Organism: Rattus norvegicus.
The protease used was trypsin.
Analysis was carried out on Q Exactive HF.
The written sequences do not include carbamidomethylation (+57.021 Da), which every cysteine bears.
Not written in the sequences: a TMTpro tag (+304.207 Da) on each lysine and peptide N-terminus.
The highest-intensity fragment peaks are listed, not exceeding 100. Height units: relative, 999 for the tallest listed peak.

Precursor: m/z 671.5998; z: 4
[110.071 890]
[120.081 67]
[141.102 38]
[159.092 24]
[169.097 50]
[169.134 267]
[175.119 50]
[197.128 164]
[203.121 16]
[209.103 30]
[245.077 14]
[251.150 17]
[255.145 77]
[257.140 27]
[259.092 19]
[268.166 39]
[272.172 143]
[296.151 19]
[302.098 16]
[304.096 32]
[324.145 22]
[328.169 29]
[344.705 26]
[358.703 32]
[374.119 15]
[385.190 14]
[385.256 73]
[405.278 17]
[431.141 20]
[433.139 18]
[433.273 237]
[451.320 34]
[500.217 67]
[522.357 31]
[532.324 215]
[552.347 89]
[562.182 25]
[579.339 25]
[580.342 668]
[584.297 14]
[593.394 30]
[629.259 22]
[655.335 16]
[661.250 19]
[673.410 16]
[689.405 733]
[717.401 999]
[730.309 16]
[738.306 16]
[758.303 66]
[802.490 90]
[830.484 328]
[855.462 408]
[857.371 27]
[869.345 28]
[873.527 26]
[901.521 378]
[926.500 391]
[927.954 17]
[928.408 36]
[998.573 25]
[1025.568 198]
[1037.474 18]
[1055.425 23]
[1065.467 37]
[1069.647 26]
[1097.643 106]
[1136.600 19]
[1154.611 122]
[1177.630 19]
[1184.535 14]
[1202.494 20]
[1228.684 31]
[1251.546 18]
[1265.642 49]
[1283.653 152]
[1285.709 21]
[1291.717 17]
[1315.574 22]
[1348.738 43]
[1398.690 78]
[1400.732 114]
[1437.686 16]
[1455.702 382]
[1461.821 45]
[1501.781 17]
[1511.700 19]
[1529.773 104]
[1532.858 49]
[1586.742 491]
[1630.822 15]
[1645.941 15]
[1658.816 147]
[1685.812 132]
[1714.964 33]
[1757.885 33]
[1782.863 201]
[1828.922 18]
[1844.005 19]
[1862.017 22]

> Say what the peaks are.
717.401 -> b3, 110.071 -> imm(H), 689.405 -> a3, 580.342 -> b2, 1586.742 -> y13, 855.462 -> y6, 926.500 -> y7, 1455.702 -> y12, 901.521 -> b5, 830.484 -> b4, 169.134 -> internal PV-CO, 433.273 -> b1, 532.324 -> y4, 1782.863 -> y15, 1025.568 -> y8, 197.128 -> internal PV, 1283.653 -> y10, 1658.816 -> b12, 272.172 -> y2, 1685.812 -> y14, 1154.611 -> y9, 1400.732 -> b10, 1097.643 -> b7, 1529.773 -> b11, 802.490 -> a4, 552.347 -> a2, 1398.690 -> y11, 255.145 -> y2-NH3, 385.256 -> y3, 500.217 -> internal PVMGD, 120.081 -> imm(F), 169.097 -> internal AP, 175.119 -> y1, 1265.642 -> y10-H2O, 268.166 -> internal APV, 141.102 -> internal AP-CO, 1757.885 -> b13, 304.096 -> internal MGD, 1228.684 -> b8, 209.103 -> internal AH, 328.169 -> internal PVM, 1069.647 -> a7, 873.527 -> a5, 998.573 -> b6, 159.092 -> imm(W), 629.259 -> internal PVMGDE, 324.145 -> internal HW, 1285.709 -> b9, 431.141 -> internal GDEE, 259.092 -> internal EE, 296.151 -> internal HW-CO, 1136.600 -> y9-H2O, 433.139 -> internal MGDE, 1828.922 -> b14, 1501.781 -> a11, 405.278 -> a1, 251.150 -> internal HL, 1437.686 -> y12-H2O, 302.098 -> internal GDE, 374.119 -> internal DEE, 1630.822 -> a12, 385.190 -> internal PVMG, 584.297 -> internal HWFL, 245.077 -> internal DE

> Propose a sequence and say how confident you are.
* QFHLAPVMGDEEVAHWFLPR: 0.99

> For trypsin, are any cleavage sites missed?
No site was missed.

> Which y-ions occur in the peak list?
y1, y2, y3, y4, y6, y7, y8, y9, y10, y11, y12, y13, y14 and y15.

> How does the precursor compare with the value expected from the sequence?
We calculate m/z 671.5998, so the error is 0.0 ppm.